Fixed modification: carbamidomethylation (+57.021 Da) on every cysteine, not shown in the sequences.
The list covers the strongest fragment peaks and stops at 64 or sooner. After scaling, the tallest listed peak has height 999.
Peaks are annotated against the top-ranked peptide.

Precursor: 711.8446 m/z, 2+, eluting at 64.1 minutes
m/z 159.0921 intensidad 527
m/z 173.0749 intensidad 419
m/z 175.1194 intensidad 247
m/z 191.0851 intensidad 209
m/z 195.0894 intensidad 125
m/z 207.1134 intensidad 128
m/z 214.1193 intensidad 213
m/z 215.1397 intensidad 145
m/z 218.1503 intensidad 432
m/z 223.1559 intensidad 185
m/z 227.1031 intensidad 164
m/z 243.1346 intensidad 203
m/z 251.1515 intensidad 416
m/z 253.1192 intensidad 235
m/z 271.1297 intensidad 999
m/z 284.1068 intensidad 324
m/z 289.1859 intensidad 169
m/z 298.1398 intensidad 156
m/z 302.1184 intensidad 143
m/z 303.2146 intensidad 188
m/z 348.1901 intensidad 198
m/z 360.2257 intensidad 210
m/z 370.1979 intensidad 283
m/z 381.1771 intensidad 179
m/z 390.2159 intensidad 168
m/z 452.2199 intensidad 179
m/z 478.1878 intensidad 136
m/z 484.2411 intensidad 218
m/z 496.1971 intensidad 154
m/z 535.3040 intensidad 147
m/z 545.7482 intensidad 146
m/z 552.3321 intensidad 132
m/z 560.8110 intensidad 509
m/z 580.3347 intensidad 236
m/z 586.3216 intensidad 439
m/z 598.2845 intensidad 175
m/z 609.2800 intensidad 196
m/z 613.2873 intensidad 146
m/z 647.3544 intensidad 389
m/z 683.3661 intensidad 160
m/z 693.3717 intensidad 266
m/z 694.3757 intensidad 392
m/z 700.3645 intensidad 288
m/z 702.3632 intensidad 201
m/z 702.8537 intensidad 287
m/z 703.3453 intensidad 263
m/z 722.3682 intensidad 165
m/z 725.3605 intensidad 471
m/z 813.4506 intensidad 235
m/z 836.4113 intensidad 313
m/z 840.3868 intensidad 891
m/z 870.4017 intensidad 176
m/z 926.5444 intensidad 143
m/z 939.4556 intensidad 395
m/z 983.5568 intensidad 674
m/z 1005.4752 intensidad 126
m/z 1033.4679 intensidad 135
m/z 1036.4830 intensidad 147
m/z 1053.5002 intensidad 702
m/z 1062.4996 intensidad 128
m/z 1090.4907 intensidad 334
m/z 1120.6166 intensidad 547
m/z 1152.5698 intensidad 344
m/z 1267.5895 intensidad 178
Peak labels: 303.2146 is y2 +RK, 725.3605 is y6, 840.3868 is y7 +D, 939.4556 is y8 +V, 1053.5002 is y9 +N, 1152.5698 is y10 +V, 1267.5895 is y11 +D, 271.1297 is b2 +[+42.0106]-LD, 370.1979 is b3 +V, 484.2411 is b4 +N, 253.1192 is b2-H2O, 243.1346 is a2
Possible sequences:
  [+42.0106]-LDVNVDSYGDRK [leaning, 80%]
  anything else [doubtful, 20%]
Neutral mass: 1421.675 Da

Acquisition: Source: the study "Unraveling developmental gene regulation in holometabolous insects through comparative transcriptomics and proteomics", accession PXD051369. The sample was sourced from Bombyx mori. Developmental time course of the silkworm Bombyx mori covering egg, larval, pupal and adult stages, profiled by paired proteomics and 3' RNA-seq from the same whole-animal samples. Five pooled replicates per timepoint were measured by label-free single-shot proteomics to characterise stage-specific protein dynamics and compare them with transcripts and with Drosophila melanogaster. The sample: material: whole animal; time: pupa, day 3 post-pupation; stage: pupa. The proteins were cleaved with trypsin. The peptide ions were fragmented by HCD; the mass spectrometer was Orbitrap Exploris 480.